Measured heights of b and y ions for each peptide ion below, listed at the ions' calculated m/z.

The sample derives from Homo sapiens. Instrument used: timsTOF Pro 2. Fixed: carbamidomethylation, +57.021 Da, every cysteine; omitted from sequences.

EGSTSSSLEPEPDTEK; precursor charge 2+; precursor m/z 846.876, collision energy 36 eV
589.283 100 y5
718.325 77 y6
749.331 92 b8
815.378 64 y7
878.374 47 b9
944.421 70 y8
1057.505 14 y9
1104.469 15 b11
1144.537 66 y10
1231.569 51 y11

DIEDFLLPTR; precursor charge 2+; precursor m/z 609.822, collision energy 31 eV
229.118 100 b2
373.219 54 y3
473.188 69 b4
486.303 69 y4
599.388 82 y5
620.256 32 b5
733.340 50 b6
746.456 38 y6
861.483 68 y7
990.525 88 y8
1044.525 31 b9

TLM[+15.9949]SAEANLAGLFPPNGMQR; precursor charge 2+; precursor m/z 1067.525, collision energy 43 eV
799.388 43 y7
946.456 14 y8
947.450 100 b9
1018.487 69 b10
1059.540 71 y9
1116.562 41 y10
1188.593 15 b12
1335.661 46 b13

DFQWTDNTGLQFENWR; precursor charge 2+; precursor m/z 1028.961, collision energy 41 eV
361.198 69 y2
391.161 44 b3
475.241 60 y3
577.241 33 b4
604.284 60 y4
678.288 49 b5
751.352 54 y5
793.315 35 b6
879.411 47 y6
907.358 17 b7
992.495 16 y7
1008.406 39 b8
1049.516 100 y8
1065.427 29 b9
1150.564 26 y9
1178.511 22 b10
1264.607 17 y10
1306.570 33 b11
1379.634 28 y11
1453.638 29 b12
1480.682 29 y12
1582.681 24 b13
1666.761 7 y13

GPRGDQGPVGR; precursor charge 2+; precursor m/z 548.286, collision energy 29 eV
311.183 100 b3
483.231 52 b5
485.283 56 y5
613.342 42 y6
668.311 58 b7
785.390 64 y8
864.432 35 b9
921.454 76 b10
941.491 15 y9

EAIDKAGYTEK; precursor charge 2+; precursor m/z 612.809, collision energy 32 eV
276.155 74 y2
314.171 21 b3
429.198 50 b4
540.266 12 y4
557.293 56 b5
597.288 100 y5
628.330 48 b6
668.325 53 y6
685.352 46 b7
796.420 91 y7
911.447 71 y8
949.463 44 b9
1024.531 41 y9
1078.505 46 b10

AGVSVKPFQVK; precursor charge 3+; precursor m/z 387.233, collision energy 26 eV
246.181 74 y2
373.732 67 y6++
516.316 100 y9++
521.308 49 y4
618.361 90 y5
746.456 27 y6
786.451 39 b8
845.524 46 y7
932.556 30 y8

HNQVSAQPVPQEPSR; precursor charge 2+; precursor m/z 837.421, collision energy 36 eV
479.236 6 b4
637.305 13 b6
713.358 100 y6
765.364 54 b7
812.426 14 y7
862.417 7 b8
909.479 6 y8
961.485 22 b9
1037.537 17 y9
1195.607 7 y11